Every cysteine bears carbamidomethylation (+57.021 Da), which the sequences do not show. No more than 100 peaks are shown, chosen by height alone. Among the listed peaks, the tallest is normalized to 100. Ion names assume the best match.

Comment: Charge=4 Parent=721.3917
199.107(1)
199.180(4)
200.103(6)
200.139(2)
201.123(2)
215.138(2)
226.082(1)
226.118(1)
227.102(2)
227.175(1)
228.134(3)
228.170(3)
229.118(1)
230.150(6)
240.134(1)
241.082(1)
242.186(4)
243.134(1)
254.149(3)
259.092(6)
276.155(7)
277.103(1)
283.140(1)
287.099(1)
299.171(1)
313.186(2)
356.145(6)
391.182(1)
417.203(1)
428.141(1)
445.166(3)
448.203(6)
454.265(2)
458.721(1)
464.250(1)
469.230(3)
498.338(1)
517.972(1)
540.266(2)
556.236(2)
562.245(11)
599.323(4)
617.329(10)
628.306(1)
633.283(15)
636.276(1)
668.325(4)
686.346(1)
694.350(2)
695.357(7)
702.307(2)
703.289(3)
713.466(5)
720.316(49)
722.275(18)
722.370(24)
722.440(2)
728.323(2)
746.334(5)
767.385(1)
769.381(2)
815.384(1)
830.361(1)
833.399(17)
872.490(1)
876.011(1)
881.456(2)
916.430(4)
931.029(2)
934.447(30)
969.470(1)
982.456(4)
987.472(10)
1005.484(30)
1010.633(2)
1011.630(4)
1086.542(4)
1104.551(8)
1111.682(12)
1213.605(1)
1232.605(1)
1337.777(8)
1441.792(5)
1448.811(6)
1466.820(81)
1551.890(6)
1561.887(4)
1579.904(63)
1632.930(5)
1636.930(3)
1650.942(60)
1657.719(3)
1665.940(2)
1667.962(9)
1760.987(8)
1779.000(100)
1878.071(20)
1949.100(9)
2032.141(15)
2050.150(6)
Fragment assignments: 276.155 (y2) | 391.182 (y3) | 448.203 (y4) | 562.245 (y5) | 633.283 (y6) | 833.399 (y8) | 417.203 (y8++) | 934.447 (y9) | 1005.484 (y10) | 1104.551 (y11) | 1232.605 (y12) | 242.186 (b2) | 498.338 (b4) | 713.466 (b6) | 1010.633 (b9) | 1111.682 (b10) | 1337.777 (b12) | 1466.820 (b13) | 1579.904 (b14) | 1650.942 (b15) | 1779.000 (b16) | 1878.071 (b17) | 1949.100 (b18) | 2050.150 (b19) | 702.307 (y7-H2O) | 703.289 (y7-NH3) | 815.384 (y8-H2O) | 916.430 (y9-H2O) | 458.721 (y9-H2O++) | 1086.542 (y11-H2O) | 1448.811 (b13-H2O) | 1561.887 (b14-H2O) | 1632.930 (b15-H2O) | 1760.987 (b16-H2O) | 931.029 (b17-NH3++) | 2032.141 (b19-H2O) | 199.107 (internal TP) | 200.103 (internal AQ) | 200.139 (internal QV-CO) | 201.123 (internal VT) | 215.138 (internal TI) | 227.102 (internal PE) | 228.134 (internal QV) | 241.082 (internal EE-H2O) | 243.134 (internal EI) | 259.092 (internal EE) | 287.099 (internal NGD) | 299.171 (internal AQV) | 313.186 (internal SKP) | 356.145 (internal PEE) | 469.230 (internal PEEI) | 540.266 (internal PEEIA) | 668.325 (internal PEEIAQ)
Likeliest peptide: LKKQSKPVTTPEEIAQVATISANGDKE (99%)
Modifications: none
Formula: C124H212N34O44
Precursor mass error: -0.7 ppm
Matched intensity: 73%
Cleavages seen: 18 of 26
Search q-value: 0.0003
From protein: 60 kDa heat shock protein, mitochondrial (HSPD1, P10809)
Protein positions: 155-181
Species: Homo sapiens
Order not shown by the fragments: L1-K2, K3-Q4, S5-K6, P7-T9, P11-E12, I20-S21, K26-E27

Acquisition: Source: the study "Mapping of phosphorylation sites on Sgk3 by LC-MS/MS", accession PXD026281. Source organism: Homo sapiens. The sample: strain: HEK 293T cells (expression host); material: purified recombinant Sgk3 protein; extract: GluC digest. Protease used: Glu-C. The spectra were recorded on Q Exactive. Multiply charged fragments may be listed at their singly charged m/z, since the data were charge-deconvoluted.